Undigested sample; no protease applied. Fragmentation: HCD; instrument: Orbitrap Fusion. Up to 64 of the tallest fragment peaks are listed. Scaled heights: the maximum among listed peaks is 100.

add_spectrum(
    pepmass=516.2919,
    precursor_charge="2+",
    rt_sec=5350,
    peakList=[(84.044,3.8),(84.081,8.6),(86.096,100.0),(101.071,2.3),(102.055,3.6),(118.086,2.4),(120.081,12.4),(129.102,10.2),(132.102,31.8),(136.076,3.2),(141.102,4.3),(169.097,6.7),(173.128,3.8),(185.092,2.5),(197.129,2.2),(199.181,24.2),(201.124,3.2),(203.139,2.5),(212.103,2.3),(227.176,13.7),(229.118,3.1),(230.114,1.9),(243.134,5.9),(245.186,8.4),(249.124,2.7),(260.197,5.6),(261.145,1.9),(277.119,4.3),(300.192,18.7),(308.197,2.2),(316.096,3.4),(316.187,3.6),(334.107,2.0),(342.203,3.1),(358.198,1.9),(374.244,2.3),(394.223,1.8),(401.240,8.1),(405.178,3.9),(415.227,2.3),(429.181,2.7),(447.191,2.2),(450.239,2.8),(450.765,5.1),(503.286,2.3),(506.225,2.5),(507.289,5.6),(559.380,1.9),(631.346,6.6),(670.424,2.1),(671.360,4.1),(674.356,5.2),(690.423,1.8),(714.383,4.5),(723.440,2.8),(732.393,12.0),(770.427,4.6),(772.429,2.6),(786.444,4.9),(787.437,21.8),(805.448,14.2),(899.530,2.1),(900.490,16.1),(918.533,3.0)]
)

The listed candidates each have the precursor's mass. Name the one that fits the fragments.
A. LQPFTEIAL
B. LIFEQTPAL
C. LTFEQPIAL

B, sequence LIFEQTPAL. Matched b and y ions: 3 for A, 10 for B and 3 for C.

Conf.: secure
Labelled peaks:
mz,ion
84.04,imm E-H2O
86.10,imm L/I
101.07,imm Q
102.06,imm E
120.08,imm F
132.10,y1
141.10,internal-PA-CO
169.10,internal-PA
199.18,a2
203.14,y2
212.10,internal-QT-H2O
227.18,b2
230.11,internal-QT
249.12,internal-FE-CO
277.12,internal-FE
300.19,y3
374.24,b3
401.24,y4
405.18,internal-FEQ
503.29,b4
506.23,internal-FEQT
507.29,prec-H2O^2+
631.35,b5
714.38,b6-H2O
732.39,b6
900.49,b8
Probable second peptide in the scan: LLDMSLVKL (2+, m/z 516.31): y2 260.20, b3 342.20, y5 559.38, y6 690.42, b7 772.43, y7 805.45, y8 918.53